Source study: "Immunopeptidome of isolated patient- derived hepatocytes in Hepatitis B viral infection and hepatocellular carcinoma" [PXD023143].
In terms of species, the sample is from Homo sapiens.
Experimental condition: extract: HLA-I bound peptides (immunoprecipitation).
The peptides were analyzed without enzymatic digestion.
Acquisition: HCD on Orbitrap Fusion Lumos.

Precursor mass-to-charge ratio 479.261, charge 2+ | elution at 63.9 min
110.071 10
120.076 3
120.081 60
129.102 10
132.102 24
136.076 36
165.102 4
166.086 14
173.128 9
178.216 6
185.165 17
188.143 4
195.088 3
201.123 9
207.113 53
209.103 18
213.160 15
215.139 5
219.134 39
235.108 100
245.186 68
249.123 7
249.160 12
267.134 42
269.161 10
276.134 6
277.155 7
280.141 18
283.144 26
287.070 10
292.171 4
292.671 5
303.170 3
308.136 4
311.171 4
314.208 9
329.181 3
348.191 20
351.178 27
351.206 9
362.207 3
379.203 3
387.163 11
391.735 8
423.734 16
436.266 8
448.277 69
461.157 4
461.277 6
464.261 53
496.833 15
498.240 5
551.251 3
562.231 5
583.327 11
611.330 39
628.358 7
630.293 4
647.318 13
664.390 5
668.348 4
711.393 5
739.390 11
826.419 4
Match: AHAAIFQSL
Estimated probability: 0.99
Not ruled out: none close
Chemical formula: C44H68N12O12
Intensity explained: 31%
Labelled peaks: imm(H) 110.071 | imm(F) 120.081 | y1 132.102 | y2-H2O 201.123 | b2 209.103 | y2 219.134 | b3 280.141 | y3-H2O 329.181 | b4 351.178 | a5 436.266 | b5 464.261 | b6 611.330 | a7 711.393 | b7 739.390 | b8 826.419